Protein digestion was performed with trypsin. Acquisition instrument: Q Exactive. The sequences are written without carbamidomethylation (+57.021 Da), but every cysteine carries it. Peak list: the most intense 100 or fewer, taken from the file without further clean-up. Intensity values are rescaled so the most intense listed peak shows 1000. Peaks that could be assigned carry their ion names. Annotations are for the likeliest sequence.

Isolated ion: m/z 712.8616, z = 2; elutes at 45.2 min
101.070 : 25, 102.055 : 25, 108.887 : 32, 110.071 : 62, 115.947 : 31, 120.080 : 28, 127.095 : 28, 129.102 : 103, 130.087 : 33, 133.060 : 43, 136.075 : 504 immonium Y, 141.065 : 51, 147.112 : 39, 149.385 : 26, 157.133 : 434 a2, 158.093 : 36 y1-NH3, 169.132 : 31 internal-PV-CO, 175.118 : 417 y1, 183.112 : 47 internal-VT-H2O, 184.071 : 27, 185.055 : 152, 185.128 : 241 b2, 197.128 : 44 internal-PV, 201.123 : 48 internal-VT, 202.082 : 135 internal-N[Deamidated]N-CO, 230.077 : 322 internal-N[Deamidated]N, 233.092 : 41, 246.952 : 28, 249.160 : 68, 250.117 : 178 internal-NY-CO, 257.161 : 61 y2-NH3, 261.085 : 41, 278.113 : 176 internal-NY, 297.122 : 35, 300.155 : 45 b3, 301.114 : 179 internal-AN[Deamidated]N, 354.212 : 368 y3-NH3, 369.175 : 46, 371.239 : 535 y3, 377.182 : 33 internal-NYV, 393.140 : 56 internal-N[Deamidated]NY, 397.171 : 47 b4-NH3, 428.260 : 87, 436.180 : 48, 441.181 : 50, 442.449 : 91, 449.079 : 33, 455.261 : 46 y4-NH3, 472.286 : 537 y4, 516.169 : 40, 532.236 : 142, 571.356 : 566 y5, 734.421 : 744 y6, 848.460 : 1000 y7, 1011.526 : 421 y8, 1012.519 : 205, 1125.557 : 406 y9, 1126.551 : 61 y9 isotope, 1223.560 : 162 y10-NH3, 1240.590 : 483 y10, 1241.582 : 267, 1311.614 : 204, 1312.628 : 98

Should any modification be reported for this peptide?
Yes. Modification(s): deamidation on N3.

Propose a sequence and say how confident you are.
* IAN[Deamidated]NYNYVTPVR, near certain

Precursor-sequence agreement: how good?
The m/z should be 712.8621 in theory, so the error is -0.7 ppm.